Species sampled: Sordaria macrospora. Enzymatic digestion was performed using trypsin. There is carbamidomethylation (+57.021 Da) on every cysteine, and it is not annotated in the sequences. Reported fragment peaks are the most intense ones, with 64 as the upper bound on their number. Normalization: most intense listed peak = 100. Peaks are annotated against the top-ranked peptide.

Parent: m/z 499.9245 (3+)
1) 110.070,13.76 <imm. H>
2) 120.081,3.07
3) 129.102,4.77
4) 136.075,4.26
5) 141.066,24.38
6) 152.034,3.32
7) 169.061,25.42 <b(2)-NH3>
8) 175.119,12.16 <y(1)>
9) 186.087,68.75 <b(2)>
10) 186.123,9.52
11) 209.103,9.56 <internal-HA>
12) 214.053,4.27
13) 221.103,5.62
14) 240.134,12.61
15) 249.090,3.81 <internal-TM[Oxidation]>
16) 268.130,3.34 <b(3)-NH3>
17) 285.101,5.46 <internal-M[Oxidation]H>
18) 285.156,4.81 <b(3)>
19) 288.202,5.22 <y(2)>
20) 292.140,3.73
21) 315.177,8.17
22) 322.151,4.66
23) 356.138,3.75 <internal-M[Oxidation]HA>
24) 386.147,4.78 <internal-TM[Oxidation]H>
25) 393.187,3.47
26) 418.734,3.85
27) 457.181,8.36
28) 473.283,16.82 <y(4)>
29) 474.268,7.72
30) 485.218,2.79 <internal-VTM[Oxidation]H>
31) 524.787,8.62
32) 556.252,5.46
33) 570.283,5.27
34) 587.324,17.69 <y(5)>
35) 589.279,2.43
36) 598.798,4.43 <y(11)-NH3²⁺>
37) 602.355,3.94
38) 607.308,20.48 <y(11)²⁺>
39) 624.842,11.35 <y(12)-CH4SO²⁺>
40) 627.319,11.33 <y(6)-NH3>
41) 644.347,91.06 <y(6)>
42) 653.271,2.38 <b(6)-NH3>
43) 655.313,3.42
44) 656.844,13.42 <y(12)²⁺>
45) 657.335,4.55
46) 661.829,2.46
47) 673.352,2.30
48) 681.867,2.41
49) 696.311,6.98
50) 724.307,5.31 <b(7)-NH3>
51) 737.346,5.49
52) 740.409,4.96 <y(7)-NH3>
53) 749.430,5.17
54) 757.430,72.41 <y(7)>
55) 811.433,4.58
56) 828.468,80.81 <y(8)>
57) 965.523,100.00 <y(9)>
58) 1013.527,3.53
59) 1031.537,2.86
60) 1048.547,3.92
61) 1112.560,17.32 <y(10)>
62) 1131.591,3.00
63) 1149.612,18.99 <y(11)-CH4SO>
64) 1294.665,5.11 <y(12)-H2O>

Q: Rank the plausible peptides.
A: ANVTM[Oxidation]HALGNGQLR
Confidence in the match: very high
Could also be: none

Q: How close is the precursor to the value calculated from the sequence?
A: The m/z calculates to 499.9245, so the error is -0.1 ppm.